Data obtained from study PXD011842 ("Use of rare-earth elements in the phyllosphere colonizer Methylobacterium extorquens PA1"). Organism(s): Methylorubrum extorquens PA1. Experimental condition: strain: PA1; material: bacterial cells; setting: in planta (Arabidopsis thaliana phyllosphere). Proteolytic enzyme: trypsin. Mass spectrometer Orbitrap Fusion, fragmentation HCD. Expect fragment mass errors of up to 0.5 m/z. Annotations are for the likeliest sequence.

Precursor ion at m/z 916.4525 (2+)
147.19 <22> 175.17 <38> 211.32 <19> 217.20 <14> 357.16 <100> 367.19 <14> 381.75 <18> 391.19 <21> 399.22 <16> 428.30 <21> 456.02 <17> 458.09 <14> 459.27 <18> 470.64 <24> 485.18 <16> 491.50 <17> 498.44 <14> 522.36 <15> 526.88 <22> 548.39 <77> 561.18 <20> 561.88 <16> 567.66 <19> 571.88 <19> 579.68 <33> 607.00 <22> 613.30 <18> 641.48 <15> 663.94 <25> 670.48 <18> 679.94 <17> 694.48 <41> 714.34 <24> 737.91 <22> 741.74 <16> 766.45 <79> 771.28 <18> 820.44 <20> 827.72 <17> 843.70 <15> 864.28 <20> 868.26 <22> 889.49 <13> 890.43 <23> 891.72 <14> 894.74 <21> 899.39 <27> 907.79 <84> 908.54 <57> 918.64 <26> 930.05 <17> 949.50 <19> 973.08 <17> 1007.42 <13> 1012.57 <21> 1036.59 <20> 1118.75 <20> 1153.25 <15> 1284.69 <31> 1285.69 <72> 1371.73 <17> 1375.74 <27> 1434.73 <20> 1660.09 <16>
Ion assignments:
  175.17 y1 +R
  548.39 y4 +MLE
  399.22 b4
  1284.69 b13
  907.79 p-H2O 2+
Assignment: GANRPTAEASLTDMLER (confidence 90%)
Modified residues: none | Formula: C74H126N24O28S | Calculated monoisotopic mass: 1830.8894 Da | Bond coverage: 3 of 16 | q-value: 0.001 | Taxon: Methylorubrum extorquens | Observed mass: 1830.890 Da | Order taken from the database: G1-R4, P5-D13, M14-E16